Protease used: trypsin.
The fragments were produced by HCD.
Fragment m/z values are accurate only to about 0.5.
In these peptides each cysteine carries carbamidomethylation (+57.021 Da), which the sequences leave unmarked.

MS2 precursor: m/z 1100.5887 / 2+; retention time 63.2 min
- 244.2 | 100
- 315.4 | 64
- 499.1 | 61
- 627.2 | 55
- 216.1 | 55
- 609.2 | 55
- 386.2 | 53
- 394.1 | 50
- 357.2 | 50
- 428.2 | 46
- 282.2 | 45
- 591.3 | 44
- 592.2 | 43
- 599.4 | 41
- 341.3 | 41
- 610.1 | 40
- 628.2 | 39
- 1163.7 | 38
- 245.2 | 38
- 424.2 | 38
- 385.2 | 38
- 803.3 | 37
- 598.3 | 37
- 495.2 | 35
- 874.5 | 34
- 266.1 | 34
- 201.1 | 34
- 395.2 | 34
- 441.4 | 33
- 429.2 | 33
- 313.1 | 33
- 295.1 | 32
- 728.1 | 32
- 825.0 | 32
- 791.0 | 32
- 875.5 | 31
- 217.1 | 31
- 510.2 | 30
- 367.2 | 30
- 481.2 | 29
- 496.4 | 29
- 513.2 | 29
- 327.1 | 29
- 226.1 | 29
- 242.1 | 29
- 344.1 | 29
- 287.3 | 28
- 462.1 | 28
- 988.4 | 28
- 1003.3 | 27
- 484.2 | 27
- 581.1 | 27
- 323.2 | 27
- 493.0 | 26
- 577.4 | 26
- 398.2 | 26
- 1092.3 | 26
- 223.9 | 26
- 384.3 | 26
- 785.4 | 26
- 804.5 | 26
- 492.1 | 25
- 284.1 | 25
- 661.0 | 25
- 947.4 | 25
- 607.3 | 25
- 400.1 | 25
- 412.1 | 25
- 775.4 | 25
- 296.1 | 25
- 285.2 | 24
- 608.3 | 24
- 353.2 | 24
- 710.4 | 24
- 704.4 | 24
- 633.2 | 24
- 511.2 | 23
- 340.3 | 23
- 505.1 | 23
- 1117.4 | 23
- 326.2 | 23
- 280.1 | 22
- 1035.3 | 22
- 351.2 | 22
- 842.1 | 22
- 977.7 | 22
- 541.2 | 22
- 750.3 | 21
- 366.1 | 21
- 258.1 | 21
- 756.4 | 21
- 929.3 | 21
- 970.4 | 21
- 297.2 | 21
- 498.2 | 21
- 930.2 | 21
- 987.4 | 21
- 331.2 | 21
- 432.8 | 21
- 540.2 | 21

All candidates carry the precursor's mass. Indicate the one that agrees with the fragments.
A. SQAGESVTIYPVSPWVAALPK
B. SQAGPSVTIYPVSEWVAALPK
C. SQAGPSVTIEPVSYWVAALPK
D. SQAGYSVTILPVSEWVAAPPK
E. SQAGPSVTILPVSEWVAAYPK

The answer is C. Ion types: b and y; matched: 9 for A, 12 for B, 14 for C, 9 for D and 8 for E.

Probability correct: 0.99
Fragment annotation: 216.1 = b2, 226.1 = y2-H2O, 244.2 = y2, 327.1 = b4-NH3, 344.1 = b4, 357.2 = y3, 424.2 = b5-NH3, 428.2 = y4, 481.2 = y5-H2O, 499.1 = y5, 510.2 = b6-H2O, 598.3 = y6, 609.2 = b7-H2O, 627.2 = b7, 710.4 = b8-H2O, 947.4 = y8, 970.4 = b10